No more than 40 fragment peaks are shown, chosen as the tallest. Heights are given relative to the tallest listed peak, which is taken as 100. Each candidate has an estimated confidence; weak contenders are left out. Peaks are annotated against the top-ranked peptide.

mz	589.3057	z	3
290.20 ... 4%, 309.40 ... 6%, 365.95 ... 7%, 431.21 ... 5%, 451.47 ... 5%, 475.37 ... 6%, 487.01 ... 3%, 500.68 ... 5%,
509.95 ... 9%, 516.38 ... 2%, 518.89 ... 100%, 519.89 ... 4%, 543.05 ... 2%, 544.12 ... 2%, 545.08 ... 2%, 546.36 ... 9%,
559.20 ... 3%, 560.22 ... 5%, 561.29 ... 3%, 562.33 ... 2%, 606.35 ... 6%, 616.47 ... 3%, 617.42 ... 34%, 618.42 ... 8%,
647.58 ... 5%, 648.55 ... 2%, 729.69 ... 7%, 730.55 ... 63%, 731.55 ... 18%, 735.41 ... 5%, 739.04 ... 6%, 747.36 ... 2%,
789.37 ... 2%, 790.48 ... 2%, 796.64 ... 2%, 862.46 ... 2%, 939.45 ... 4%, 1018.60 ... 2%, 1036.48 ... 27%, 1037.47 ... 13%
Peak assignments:
290.20 y2
606.35 y5
735.41 y6
939.45 y8
1036.48 y9
518.89 y9^2+
475.37 b2
546.36 b3
617.42 b4
730.55 b5
516.38 b8^2+
739.04 b12^2+
509.95 y9-H2O^2+
618.42 b4 isotope
731.55 b5 isotope
1037.47 y9 isotope
Proposed sequence: (+304.21)-VAAALPGM(+15.99)ESTQDR - 0.99
Modified residues: an iTRAQ 8-plex tag on the N-terminus and oxidation on M8
Elemental formula: C66[13C]7H124N21[15N]O26S
Neutral mass: 1764.895 Da
Order taken from the database: V1-A2, G7-M8, S10-Q12, D13-R14

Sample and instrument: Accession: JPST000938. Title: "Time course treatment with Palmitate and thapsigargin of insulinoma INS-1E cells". Source species: Rattus rattus. Recorded for this sample: material: INS-1E insulinoma cells; strain: INS-1E. The proteins had been digested by trypsin. Recorded with CID fragmentation (instrument: LTQ Orbitrap Velos). Expect fragment mass errors of up to 0.5 m/z.